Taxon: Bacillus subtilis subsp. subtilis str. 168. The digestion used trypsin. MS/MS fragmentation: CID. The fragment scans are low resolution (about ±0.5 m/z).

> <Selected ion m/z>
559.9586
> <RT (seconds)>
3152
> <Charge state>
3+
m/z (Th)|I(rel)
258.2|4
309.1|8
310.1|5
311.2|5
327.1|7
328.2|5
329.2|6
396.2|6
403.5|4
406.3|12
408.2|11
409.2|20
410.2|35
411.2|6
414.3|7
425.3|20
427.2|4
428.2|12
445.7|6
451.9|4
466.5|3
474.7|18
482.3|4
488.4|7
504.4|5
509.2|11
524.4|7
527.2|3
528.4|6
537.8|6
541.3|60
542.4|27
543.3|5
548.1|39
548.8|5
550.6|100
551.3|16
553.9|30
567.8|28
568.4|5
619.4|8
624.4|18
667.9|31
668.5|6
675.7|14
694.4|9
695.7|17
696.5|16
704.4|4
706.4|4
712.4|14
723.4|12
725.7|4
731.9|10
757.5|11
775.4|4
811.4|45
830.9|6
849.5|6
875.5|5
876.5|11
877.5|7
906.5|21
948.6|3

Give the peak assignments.
327.1 -> b3-NH3+, 406.3 -> y6++ or y3-NH3+, 414.3 -> b4-NH3+, 425.3 -> b8-H2O++, 474.7 -> y7++, 524.4 -> y8++, 527.2 -> b5-NH3+, 551.3 -> y4+, 553.9 -> precursor-H2O+++, 567.8 -> y9++, 619.4 -> b11-H2O++, 624.4 -> y10++, 667.9 -> y11++, 712.4 -> b7-H2O+, 731.9 -> y12++, 757.5 -> b13-H2O++, 775.4 -> y13++, 811.4 -> y6+, 948.6 -> y7+

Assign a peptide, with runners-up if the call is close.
{"QSQSLSVHPYQIYK": "99%"}

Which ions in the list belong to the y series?
y4, y6, y7, y8, y9, y10, y11, y12 and y13.